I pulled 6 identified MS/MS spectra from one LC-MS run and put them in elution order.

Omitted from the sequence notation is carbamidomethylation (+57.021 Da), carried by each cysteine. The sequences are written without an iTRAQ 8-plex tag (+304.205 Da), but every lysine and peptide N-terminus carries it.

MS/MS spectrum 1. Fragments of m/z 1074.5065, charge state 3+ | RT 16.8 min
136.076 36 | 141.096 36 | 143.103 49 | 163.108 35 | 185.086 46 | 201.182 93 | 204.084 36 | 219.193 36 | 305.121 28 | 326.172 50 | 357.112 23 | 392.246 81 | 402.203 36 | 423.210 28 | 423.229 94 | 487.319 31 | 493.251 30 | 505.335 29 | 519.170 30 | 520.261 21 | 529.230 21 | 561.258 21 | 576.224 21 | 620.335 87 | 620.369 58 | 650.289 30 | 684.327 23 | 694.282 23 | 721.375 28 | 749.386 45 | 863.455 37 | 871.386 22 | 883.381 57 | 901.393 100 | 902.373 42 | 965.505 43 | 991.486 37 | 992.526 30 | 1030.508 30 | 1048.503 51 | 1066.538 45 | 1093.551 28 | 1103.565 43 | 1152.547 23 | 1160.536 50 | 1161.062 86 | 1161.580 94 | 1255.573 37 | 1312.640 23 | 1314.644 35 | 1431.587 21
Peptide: SIDESETYTGAAKDEDPPIDSSNDG
Confidence in the match: fairly confident
Mods: only the fixed ones
Calculated monoisotopic mass: 3220.4993 Da
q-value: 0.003
Order not fixed by the main ion series: D3-E4, S5-T7, Y8-E15, P17-I19, D20-G25
Fragment assignments:
- y9, 901.39
- b16^2, 1161.06
- b1, 392.25
- y9-H2O, 883.38
- b7-H2O, 1048.50
- internal-PID, 326.17
- b7, 1066.54
- b4, 749.39
- b15^2, 1103.57
- Imm-Y, 136.08
- b19^2, 1314.64
- b2-H2O, 487.32
- b14-NH3^2, 1030.51
- b2, 505.34
- b16-NH3^2, 1152.55
- b9-H2O, 1312.64

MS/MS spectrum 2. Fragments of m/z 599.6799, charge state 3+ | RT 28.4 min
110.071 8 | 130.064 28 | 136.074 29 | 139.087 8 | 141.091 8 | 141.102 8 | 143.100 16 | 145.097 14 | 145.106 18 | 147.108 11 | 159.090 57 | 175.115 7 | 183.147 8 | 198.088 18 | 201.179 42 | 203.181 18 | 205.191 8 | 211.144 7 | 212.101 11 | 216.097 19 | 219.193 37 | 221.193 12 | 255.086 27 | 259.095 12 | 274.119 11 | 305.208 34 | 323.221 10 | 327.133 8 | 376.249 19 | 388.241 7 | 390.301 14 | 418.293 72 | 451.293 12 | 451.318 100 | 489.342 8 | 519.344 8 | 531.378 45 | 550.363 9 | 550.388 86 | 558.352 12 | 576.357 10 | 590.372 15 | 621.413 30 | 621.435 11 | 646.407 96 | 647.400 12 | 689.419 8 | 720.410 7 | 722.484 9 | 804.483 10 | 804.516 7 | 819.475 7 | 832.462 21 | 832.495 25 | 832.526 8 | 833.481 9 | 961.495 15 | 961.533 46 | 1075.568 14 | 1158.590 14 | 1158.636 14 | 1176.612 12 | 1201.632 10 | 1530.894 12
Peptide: IIDWENTAVK
Confidence in the match: confident
Mods: only the fixed ones
Calculated monoisotopic mass: 1796.0294 Da
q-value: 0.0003
Order not fixed by the main ion series: none
Fragment assignments:
- y1, 451.32
- b3, 646.41
- y2, 550.39
- b1, 418.29
- Imm-W, 159.09
- b5, 961.53
- b2, 531.38
- y3, 621.41
- b4, 832.50
- internal-NT, 216.10
- internal-NT-H2O, 198.09
- b6, 1075.57
- a1, 390.30
- b7-H2O, 1158.59
- b7, 1176.61
- y4, 722.48
- y5-NH3, 819.48

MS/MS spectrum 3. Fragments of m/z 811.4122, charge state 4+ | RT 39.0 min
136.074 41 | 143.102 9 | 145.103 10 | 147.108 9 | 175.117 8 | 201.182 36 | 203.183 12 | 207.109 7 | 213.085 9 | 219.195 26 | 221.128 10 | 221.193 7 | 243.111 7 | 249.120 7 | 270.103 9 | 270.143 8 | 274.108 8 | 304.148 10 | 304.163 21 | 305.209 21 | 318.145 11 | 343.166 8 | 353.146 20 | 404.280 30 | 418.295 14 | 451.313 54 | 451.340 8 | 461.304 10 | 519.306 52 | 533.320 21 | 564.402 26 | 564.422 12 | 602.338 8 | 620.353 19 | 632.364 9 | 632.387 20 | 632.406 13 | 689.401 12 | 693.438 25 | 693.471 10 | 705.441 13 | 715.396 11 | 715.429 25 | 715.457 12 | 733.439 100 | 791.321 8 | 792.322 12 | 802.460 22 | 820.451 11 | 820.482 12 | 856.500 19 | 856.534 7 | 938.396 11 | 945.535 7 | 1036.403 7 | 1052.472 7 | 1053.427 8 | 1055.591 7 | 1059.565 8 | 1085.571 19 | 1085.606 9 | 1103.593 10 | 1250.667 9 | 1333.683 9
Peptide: VDLTPDGTFTFSASAGSADNQYELK
Confidence in the match: fairly confident
Mods: only the fixed ones
Calculated monoisotopic mass: 3241.6240 Da
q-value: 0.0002
Order not fixed by the main ion series: P5-D6, G7-T8, T10-Q21
Fragment assignments:
- b4, 733.44
- y1, 451.31
- b2, 519.31
- Imm-Y, 136.07
- b1, 404.28
- y2, 564.40
- y3, 693.44
- b4-H2O, 715.43
- cleaved tag, 305.21
- b3, 632.39
- y4, 856.50
- b8-H2O, 1085.57
- a4, 705.44
- b8, 1103.59
- b10-H2O, 1333.68
- b9, 1250.67
- internal-PD, 213.09
- b6, 945.54

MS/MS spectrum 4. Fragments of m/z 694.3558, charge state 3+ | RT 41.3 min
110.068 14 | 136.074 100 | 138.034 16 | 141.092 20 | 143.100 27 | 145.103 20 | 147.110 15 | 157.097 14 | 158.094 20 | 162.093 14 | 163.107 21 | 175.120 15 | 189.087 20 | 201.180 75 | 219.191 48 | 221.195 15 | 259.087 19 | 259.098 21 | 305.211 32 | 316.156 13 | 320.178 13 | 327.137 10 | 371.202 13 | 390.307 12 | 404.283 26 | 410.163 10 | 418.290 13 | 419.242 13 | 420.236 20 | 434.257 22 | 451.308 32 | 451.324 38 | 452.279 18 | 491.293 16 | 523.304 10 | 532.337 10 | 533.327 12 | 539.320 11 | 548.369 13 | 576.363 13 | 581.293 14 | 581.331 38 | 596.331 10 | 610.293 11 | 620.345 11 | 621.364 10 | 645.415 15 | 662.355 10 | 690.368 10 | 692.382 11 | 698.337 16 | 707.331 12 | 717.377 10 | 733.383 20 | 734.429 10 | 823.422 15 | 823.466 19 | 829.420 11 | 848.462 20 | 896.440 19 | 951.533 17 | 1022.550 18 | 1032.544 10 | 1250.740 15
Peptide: FELEQAYYATAESVR
Confidence in the match: confident
Mods: only the fixed ones
Calculated monoisotopic mass: 2080.0420 Da
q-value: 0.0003
Order not fixed by the main ion series: L3-E4, Q5-A6, T10-V14
Fragment assignments:
- Imm-Y, 136.07
- b2, 581.33
- y7, 733.38
- y1-NH3, 158.09
- y8, 896.44
- b4, 823.47
- b1, 452.28
- b6, 1022.55
- y1, 175.12
- y6, 662.36

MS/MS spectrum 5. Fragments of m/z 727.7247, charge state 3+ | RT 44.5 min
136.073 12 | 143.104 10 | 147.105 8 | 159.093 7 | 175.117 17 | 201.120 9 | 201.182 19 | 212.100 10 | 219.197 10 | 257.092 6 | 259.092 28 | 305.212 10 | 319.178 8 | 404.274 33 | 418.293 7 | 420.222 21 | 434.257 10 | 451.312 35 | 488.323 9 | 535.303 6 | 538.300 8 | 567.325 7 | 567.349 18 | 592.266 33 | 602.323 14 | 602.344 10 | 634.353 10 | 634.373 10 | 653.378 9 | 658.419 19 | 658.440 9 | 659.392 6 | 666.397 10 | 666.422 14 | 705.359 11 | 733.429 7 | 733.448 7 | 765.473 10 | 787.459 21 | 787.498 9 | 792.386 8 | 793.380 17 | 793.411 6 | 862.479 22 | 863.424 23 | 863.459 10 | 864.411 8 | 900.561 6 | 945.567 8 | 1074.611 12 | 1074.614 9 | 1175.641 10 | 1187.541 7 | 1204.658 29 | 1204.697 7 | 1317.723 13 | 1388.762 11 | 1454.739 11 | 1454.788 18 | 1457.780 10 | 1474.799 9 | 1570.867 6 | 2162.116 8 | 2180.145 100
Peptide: VYVVDDDGNLEGLVTLR
Confidence in the match: confident
Mods: only the fixed ones
Calculated monoisotopic mass: 2180.1632 Da
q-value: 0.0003
Order not fixed by the main ion series: D5-N9, G12-L13, V14-L16
Fragment assignments:
- b1, 404.27
- b5-H2O, 862.48
- y7, 787.46
- y6, 658.42
- b2, 567.35
- y1, 175.12
- b3, 666.42
- Imm-Y, 136.07
- cleaved tag, 305.21
- b4, 765.47
- y4, 488.32
- y8, 900.56

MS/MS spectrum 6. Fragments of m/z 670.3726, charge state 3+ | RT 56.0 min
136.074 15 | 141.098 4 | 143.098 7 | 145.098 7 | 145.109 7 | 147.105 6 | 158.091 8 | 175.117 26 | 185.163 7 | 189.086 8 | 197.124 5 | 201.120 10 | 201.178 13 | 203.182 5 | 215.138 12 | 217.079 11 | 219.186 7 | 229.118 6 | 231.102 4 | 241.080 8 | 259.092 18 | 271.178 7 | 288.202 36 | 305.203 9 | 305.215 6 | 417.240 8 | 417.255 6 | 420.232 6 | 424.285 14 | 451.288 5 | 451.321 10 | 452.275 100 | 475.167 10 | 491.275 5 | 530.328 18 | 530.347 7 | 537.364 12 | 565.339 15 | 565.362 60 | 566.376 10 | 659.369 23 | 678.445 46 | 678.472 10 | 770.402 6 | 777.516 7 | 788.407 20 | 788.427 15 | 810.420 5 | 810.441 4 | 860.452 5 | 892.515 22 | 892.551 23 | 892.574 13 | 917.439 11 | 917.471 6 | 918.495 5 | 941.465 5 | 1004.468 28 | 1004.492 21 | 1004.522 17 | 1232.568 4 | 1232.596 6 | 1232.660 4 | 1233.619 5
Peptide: FILVDISEEEIELR
Confidence in the match: confident
Mods: only the fixed ones
Calculated monoisotopic mass: 2008.1035 Da
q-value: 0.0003
Order not fixed by the main ion series: none
Fragment assignments:
- b1, 452.28
- b2, 565.36
- b3, 678.45
- y2, 288.20
- y1, 175.12
- b5, 892.55
- y5, 659.37
- y8, 1004.49
- y6, 788.41
- internal-EE, 259.09
- y4, 530.33
- a1, 424.29
- a2, 537.36
- internal-SE, 217.08
- internal-SEEE, 475.17
- y1-NH3, 158.09
- internal-EE-H2O, 241.08
- internal-SE-CO, 189.09
- y3, 417.24
- b4, 777.52
- y2-NH3, 271.18
- y7, 917.47
- internal-DI, 229.12
- y6-H2O, 770.40
- y10, 1232.60

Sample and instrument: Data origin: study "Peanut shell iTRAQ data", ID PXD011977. This sample is of Arachis hypogaea origin. Conditions of this sample: run type: fraction series; material: shell; extract: high-pH reversed-phase peptide fraction; itraq channels: mixed treatment conditions. The proteins underwent trypsin digestion. The experiment used TripleTOF 5600 as its mass spectrometer.